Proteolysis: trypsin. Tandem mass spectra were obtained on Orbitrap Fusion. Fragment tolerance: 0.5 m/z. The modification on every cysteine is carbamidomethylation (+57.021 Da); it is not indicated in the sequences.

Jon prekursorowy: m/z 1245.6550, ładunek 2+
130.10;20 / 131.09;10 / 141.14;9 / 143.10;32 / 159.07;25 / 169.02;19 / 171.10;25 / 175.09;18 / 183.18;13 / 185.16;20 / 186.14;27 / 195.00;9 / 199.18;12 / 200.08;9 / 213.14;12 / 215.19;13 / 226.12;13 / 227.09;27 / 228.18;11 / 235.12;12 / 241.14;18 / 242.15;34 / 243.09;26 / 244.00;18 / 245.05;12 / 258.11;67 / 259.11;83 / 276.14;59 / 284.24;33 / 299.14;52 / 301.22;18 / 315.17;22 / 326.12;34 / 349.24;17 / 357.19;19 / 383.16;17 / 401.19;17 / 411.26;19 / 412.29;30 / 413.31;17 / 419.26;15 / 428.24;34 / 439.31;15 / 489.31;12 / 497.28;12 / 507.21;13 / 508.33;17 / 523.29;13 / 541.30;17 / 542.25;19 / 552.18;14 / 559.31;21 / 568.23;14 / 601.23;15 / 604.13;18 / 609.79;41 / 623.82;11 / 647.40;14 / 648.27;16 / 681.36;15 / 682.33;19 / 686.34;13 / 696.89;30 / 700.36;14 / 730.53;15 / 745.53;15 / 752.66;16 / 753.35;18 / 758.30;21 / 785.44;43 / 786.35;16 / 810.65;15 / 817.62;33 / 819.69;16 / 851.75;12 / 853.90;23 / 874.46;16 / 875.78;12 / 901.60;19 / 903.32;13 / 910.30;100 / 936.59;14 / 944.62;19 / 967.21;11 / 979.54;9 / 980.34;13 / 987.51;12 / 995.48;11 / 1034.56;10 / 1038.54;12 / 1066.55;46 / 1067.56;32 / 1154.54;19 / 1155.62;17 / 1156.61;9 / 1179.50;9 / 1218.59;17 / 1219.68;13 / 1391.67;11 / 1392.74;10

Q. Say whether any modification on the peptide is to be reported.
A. No, none.

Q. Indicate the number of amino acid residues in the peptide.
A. Residues: 22.

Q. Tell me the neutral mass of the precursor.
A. From (m/z − 1.00728) × 2 we get 2489.295 Da.

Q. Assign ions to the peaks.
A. b16^2+ at 910.30, y2 at 276.14, b9 at 1066.55, b6 at 785.44, b14^2+ at 817.62, b9 isotope at 1067.56, b2 at 186.14, W immonium at 159.07, y5 at 559.31, y1-H2O at 130.10, b2-NH3 at 169.02, b3 at 349.24, b5 at 648.27, b6 isotope at 786.35, b8-NH3 at 936.59, a4 at 507.21, a9 at 1038.54, b12 at 1391.67, b12 isotope at 1392.74

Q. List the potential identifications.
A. GQYWIHPALPEVIENALLGLQE [very strong]

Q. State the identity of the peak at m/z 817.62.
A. The signal at m/z 817.62 is annotated b14^2+: the first 14 residues (GQYWIHPALPEVIE), charge 2+.

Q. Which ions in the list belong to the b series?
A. b2, b3, b5, b6, b9, b12, b14 and b16.

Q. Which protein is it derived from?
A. Pyridine nucleotide-disulfide oxidoreductase dimerization region (gorA, I7G0D4), residues 440 to 461.

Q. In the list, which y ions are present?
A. y2 and y5.